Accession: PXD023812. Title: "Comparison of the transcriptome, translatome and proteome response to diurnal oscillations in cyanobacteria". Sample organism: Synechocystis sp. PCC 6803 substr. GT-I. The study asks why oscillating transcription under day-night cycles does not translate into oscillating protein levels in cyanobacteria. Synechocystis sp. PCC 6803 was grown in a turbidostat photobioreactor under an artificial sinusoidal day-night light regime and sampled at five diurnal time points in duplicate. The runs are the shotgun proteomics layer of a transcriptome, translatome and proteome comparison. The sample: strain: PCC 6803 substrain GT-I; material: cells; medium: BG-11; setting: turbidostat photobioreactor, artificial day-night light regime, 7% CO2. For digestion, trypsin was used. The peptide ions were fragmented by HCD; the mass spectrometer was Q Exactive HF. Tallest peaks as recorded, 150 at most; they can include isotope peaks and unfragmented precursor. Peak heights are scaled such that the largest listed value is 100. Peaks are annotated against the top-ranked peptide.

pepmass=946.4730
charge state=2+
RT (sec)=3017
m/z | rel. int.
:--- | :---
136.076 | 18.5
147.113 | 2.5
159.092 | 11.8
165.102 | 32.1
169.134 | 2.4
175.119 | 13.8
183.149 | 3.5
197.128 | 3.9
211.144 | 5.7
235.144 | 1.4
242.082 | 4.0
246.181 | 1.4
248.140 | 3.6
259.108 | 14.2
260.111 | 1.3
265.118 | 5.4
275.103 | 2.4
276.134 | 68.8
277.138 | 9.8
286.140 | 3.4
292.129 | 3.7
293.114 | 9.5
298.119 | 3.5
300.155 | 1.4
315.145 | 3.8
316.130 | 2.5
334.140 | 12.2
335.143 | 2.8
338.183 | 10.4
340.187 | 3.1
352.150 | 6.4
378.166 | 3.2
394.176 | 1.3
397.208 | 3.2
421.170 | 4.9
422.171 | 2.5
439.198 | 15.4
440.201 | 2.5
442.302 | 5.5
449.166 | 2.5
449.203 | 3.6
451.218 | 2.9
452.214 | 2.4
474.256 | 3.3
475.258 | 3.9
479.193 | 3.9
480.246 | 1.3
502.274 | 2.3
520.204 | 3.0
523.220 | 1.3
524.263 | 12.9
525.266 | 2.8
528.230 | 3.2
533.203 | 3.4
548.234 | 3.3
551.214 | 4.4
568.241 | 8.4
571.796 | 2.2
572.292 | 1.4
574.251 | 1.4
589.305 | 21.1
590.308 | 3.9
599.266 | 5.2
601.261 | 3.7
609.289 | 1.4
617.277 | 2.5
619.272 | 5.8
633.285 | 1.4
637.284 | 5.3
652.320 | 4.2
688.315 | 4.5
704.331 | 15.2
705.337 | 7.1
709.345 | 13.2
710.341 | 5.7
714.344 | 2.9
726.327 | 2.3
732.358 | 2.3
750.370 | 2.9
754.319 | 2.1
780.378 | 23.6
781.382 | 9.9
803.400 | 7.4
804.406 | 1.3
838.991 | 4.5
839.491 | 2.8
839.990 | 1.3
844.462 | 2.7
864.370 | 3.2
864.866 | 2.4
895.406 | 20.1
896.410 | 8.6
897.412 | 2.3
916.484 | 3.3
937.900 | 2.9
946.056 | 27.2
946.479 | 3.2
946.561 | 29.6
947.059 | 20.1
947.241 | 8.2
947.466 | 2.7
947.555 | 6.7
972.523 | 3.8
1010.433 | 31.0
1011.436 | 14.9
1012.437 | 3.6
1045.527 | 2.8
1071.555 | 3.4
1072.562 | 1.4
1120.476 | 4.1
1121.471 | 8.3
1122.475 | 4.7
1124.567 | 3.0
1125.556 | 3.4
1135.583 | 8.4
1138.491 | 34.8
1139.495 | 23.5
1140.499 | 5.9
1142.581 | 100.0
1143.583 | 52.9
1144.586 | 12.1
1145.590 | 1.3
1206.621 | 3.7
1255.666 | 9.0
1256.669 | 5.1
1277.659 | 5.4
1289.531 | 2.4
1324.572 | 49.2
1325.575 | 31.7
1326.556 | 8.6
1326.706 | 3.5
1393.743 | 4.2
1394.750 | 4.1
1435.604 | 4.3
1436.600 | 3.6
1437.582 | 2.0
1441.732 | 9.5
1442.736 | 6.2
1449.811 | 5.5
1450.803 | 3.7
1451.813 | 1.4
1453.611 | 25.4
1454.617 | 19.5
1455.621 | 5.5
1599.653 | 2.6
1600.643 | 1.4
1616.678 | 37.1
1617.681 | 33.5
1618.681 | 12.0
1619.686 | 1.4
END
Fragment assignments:
175.119 y1 +R
589.305 y5
704.331 y6 +N(deam)
803.400 y7 +V
916.484 y8 +L
1045.527 y9 +E
1142.581 y10 +P
571.796 y10²⁺
1255.666 y11 +L
1326.706 y12 +A
1441.732 y13 +D
352.150 b3 +STY
451.218 b4 +V
637.284 b6 +DA
750.370 b7 +L
1124.567 y10-H2O
1125.556 y10-NH3
334.140 b3-H2O
548.234 b5-H2O
619.272 b6-H2O
732.358 b7-H2O
609.289 a6
946.479 precursor²⁺
286.140 int VDA
300.155 int DAL
340.187 int LPE
378.166 int YVD
397.208 int DALP
449.203 int YVDA
136.076 immonium Y
335.143 b3-H2O iso1
590.308 y5 iso1
705.337 y6 iso1
804.406 y7 iso1
1143.583 y10 iso1
1144.586 y10 iso2
1145.590 y10 iso3
1256.669 y11 iso1
1442.736 y13 iso1
Best candidate: STYVDALPELVN(deam)GQTQR - 0.99
PTMs: deamidation on N12 | Formula: C81H130N22O30 | Calculated mass: 1890.9323 Da | Precursor mass error: -0.5 ppm | Explained intensity: 28% | Cleavages seen: 11 of 16 | Protein match: DNA polymerase I (polA, Q55971) | Location: 682-698 | Species: Synechocystis sp. | Neutral mass: 1890.931 Da